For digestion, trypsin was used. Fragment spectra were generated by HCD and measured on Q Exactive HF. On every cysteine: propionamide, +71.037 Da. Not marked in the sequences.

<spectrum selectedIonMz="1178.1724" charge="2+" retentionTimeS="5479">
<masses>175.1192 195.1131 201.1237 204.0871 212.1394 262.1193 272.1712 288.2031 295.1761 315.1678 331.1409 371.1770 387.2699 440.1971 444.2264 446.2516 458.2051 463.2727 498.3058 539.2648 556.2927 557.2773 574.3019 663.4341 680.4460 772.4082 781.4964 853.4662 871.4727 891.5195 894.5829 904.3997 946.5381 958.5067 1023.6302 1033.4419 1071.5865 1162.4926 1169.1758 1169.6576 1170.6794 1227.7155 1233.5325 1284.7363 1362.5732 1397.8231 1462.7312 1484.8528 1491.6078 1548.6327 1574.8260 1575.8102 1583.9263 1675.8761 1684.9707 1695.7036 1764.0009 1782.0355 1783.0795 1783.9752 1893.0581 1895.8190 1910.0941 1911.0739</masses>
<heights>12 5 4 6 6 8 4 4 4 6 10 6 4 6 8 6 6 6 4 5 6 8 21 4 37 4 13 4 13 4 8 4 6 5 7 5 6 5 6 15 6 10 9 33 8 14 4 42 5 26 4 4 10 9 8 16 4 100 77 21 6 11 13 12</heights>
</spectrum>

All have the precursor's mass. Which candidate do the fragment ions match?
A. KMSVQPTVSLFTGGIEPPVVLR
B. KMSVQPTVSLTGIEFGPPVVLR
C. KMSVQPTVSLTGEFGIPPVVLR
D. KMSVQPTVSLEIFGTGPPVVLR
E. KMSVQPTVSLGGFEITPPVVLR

The answer is E.

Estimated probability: 0.90
Fragment annotation: y1 175.1192, int(PP) 195.1131, int(TV) 201.1237, int(GGF) 262.1193, y2 288.2031, int(SVQ) 315.1678, y3 387.2699, b4 446.2516, b5-H2O 556.2927, b5-NH3 557.2773, b5 574.3019, y6 680.4460, b7 772.4082, y7 781.4964, b8-H2O 853.4662, b8 871.4727, y17++ 891.5195, y8 894.5829, y18-H2O++ 946.5381, b9 958.5067, y9 1023.6302, b10 1071.5865, parent-H2O++ 1169.1758, parent-NH3++ 1169.6576, y10 1170.6794, y11 1227.7155, y12 1284.7363, y13 1397.8231, y14 1484.8528, b15 1574.8260, y15 1583.9263, b16 1675.8761, y16 1684.9707, y17-H2O 1764.0009, y17 1782.0355, y18-NH3 1893.0581, y18 1910.0941